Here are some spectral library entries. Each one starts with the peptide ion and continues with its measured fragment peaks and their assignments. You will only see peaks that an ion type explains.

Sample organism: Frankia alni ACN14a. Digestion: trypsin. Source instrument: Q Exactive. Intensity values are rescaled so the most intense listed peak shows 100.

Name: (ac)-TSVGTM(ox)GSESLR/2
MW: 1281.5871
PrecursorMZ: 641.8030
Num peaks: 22
175.119 59 y1
213.087 68 b2-H2O
244.130 9 int(SVG)
302.171 16 a3
312.156 36 b3-H2O
330.165 17 b3
375.236 20 y3
387.188 14 b4
398.188 9 y7 2+
468.218 42 y9-H2O 2+
470.225 12 b5-H2O
504.276 9 y4
517.751 14 y10-H2O 2+
591.308 13 y5
648.331 69 y6
731.371 28 y7-CH4SO
795.360 29 y7
832.418 17 y8-CH4SO
889.440 100 y9-CH4SO
896.410 15 y8
935.425 25 y9-H2O
953.437 94 y9
Confidence in the match: 0.99

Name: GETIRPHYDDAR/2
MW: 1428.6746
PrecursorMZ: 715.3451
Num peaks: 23
112.087 2 immonium R-NH3
157.109 2 y1-H2O
158.093 2 y1-NH3
175.119 12 y1
187.072 2 b2
229.129 3 y2-NH3
246.156 100 y2
288.119 4 b3
361.183 16 y3
506.731 1 y8-NH3 2+
557.304 10 b5
592.768 3 b10 2+
613.801 1 y10-NH3 2+
622.315 9 y10 2+
706.338 6 p-H2O 2+
706.834 11 p-NH3 2+
791.413 2 b7
873.385 17 y7
954.478 1 b8
1012.450 2 y8-NH3
1069.506 16 b9
1184.533 60 b10
1255.569 3 b11
Confidence in the match: 0.99

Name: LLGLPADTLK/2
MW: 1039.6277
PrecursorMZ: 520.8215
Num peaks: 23
86.097 100 immonium L/I
141.102 3 int(PA-CO)
143.118 16 int(LG-CO)
147.113 4 y1
169.097 4 int(PA)
171.113 16 int(LG)
183.150 7 int(LP-CO)
199.181 74 a2
211.144 6 int(LP)
227.176 32 b2
284.124 13 int(PAD)
284.197 42 b3
322.685 6 y6 2+
361.245 7 y3
385.172 8 int(PADT)
498.255 6 int(PADTL)
530.281 8 y5-NH3
547.313 2 y5
626.353 5 y6-H2O
644.361 63 y6
757.444 3 y7
814.468 43 y8
927.546 5 y9
Confidence in the match: 0.99

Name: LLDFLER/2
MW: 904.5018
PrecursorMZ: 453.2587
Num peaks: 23
86.097 100 immonium L/I
102.055 2 immonium E
112.087 2 immonium R-NH3
120.081 6 immonium F
158.093 3 y1-NH3
175.119 18 y1
199.181 44 a2
201.124 2 int(LD-CO)
227.175 9 b2
229.118 2 int(LD)
235.108 1 int(DF-CO)
243.134 1 int(LE)
263.103 3 int(DF)
287.134 3 y2-NH3
304.162 2 y2
342.203 3 b3
376.187 2 int(LDF)
400.219 2 y3-NH3
417.244 4 y3
564.314 25 y4
662.315 2 y5-NH3
679.341 35 y5
792.424 5 y6
Confidence in the match: 0.99

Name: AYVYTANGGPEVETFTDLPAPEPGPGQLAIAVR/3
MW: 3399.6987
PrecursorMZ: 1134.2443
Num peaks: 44
235.108 13 b2
249.124 4 int(TF)
274.187 4 y2
326.173 5 int(PEV)
334.176 14 b3
345.224 16 y3
395.193 13 int(PAPE)
437.217 3 int(PGPGQ)
455.215 3 int(PEVE)
458.308 6 y4
462.785 9 y9 2+
465.199 4 int(TFTD)
497.238 4 b4
529.346 9 y5
539.822 100 y11 2+
580.274 3 b5-H2O
598.290 4 b5
642.431 7 y6
643.865 3 y13-H2O 2+
651.311 5 b6-H2O
652.870 27 y13 2+
669.323 4 b6
688.391 4 y14 2+
736.915 25 y15 2+
766.340 4 b7-NH3
783.369 4 b7
793.465 4 y16 2+
840.386 4 b8
880.384 5 b9-NH3
897.411 4 b9
924.567 11 y9
981.587 8 y10
1078.638 81 y11
1106.487 4 b11-NH3
1123.503 4 b11
1204.570 3 b12-H2O
1205.554 6 b12-NH3
1222.574 5 b12
1304.735 80 y13
1351.611 5 b13
1375.770 12 y14
1434.659 5 b14-H2O
1472.825 96 y15
1585.896 5 y16
Confidence in the match: 0.99